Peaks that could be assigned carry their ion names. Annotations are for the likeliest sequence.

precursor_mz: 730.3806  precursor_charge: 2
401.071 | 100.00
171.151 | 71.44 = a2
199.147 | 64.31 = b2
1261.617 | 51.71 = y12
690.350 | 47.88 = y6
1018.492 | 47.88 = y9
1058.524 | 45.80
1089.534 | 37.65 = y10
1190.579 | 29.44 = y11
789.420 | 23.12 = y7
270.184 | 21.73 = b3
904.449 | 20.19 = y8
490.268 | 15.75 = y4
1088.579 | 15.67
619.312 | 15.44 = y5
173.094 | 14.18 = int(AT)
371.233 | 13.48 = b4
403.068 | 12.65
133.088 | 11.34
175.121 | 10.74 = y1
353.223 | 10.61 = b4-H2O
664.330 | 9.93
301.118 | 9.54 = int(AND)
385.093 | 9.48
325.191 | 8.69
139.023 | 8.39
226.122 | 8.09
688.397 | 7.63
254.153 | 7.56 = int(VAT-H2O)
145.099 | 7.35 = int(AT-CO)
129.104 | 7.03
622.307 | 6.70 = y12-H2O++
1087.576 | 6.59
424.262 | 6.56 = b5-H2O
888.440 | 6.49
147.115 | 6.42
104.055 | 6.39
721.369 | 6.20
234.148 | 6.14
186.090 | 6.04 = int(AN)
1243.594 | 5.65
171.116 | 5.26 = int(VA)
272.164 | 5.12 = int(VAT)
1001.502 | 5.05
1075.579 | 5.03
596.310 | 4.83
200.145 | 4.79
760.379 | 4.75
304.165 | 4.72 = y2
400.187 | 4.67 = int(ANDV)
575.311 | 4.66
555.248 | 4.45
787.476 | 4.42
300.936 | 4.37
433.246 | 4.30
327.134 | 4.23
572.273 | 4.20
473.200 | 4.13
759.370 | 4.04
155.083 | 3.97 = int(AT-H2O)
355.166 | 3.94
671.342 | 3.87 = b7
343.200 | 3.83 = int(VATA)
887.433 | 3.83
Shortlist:
1. VVATANDVAESVER (99%)
Formula: C60H102N18O24
Calculated monoisotopic mass: 1458.7314 Da
Mass error: +10.4 ppm
Backbone bonds with an ion: 11 of 13
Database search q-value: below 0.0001
Residues whose order the peaks leave open: S11-V12

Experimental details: Experimental condition: material: bacterial cells; medium: meat simulation medium; time: exponential growth phase. Protein digestion was performed with trypsin. Instrument: Q Exactive HF-X; fragmentation: HCD.